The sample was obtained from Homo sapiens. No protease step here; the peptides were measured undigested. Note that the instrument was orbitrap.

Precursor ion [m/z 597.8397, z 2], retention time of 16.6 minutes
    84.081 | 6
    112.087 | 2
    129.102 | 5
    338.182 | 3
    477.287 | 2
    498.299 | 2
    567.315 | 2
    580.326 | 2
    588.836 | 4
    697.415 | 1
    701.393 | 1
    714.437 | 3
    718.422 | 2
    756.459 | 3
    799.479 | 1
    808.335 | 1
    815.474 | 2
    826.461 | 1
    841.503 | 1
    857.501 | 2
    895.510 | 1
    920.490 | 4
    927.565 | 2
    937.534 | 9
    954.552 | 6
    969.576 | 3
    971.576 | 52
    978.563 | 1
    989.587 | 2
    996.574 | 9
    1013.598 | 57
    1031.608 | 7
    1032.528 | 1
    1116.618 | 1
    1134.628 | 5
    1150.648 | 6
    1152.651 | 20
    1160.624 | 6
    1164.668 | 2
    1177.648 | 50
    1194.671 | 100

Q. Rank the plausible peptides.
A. KESTVRRRY, probability 95%

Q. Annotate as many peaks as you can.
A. 338.182 (y2 +RY), 937.534 (y7), 701.393 (b6), 857.501 (b7 +R), 1013.598 (b8 +R), 996.574 (b8-17), 498.299 (b8-18^2+), 588.836 (parent-18^2+), 1194.671 (parent), 84.081 (imm K-17), 112.087 (imm R-17)

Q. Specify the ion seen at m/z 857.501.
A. The peak at m/z 857.501 is assigned to b7, which represents the first 7 residues (KESTVRR), charge 1+.

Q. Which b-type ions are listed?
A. b6, b7 and b8.

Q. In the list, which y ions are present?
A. y2 and y7.

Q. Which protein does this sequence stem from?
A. Sorting nexin-3 (SNX3, O60493), residues 63 to 71.